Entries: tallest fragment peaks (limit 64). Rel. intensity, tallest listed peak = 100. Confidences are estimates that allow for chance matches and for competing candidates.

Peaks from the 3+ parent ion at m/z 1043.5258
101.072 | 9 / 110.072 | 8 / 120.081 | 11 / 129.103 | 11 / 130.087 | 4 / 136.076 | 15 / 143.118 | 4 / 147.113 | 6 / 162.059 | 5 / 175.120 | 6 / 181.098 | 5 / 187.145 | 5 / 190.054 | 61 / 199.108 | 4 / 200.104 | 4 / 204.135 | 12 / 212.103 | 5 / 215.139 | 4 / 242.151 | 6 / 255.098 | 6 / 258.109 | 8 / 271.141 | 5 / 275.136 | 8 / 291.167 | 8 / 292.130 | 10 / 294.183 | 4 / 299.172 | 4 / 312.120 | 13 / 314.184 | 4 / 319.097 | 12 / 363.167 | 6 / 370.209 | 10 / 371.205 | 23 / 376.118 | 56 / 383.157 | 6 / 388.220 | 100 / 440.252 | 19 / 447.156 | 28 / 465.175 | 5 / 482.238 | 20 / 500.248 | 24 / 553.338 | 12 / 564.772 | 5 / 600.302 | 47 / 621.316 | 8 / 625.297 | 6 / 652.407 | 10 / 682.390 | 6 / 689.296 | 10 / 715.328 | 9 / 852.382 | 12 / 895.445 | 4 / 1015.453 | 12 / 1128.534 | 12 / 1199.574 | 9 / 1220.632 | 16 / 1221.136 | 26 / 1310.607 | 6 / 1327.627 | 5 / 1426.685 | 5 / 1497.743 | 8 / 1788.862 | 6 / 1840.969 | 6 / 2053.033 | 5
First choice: [Acetyl]-M[Oxidation]EGAK[GG]PTLQLVYQAVQALYHDPDPSGK
Est. probability: 0.90
Modified residues: acetylation on the N-terminus, oxidation on M1 and a diglycine remnant of ubiquitin on K5
Formula: C138H214N36O45S
Theoretical neutral mass: 3127.5285 Da
Bonds covered: 19 of 26
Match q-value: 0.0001
From protein: Transportin-3 (TNPO3, Q9Y5L0)
Precursor neutral mass: 3127.556 Da
Order not fixed by the main ion series: P6-Q9, Y12-Q13, A14-V15, A17-L18, P22-D23
Peak annotations: y4 at 388.220; b1 at 190.054; b3 at 376.118; y6 at 600.302; b4 at 447.156; y22²⁺+i at 1221.136; int(EGAK[GG]) at 500.248; int(GAK[GG]) at 371.205; int(PTLQ) at 440.252; y22²⁺ at 1220.632; imm. Y at 136.076; b3-CH4SO at 312.120; int(PTLQL) at 553.338; y9 at 1015.453; y2 at 204.135; b9 at 1128.534; b2 at 319.097; y8 at 852.382; y1-H2O at 129.103; b5 at 689.296; int(YQ) at 292.130; y4-H2O at 370.209; int(PTLQLV) at 652.407; imm. Q at 101.072; y11 at 1199.574; y7 at 715.328; imm. H at 110.072; y14 at 1497.743; b10²⁺ at 621.316; y3 at 291.167; int(EGA) at 258.109; b4-CH4SO at 383.157; y16 at 1788.862; y1 at 147.113; b5-CH4SO at 625.297; int(LQ) at 242.151; int(YQA) at 363.167; y12-NH3 at 1310.607; b2-CH4SO at 255.098; y12 at 1327.627; int(PT-H2O) at 181.098; b9²⁺ at 564.772; int(HDPD) at 465.175; int(TL-CO) at 187.145; a1 at 162.059; int(QA) at 200.104; y1-NH3 at 130.087; int(AK[GG]) at 314.184; int(PT) at 199.108; int(TL) at 215.139; int(QAV) at 299.172

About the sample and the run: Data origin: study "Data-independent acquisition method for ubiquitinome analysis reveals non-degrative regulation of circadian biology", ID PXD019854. The sample material stems from Homo sapiens. Experimental condition: strain: U2OS; material: cells; treatment: MG132 (proteasome inhibitor); dose: 10 µM; time: 4 h; medium: DMEM with 10% fetal bovine serum; extract: diGly (K-ε-GG) antibody enrichment; fraction: pool P2. For digestion, trypsin was used. Spectra were acquired by HCD fragmentation; the instrument was Q Exactive.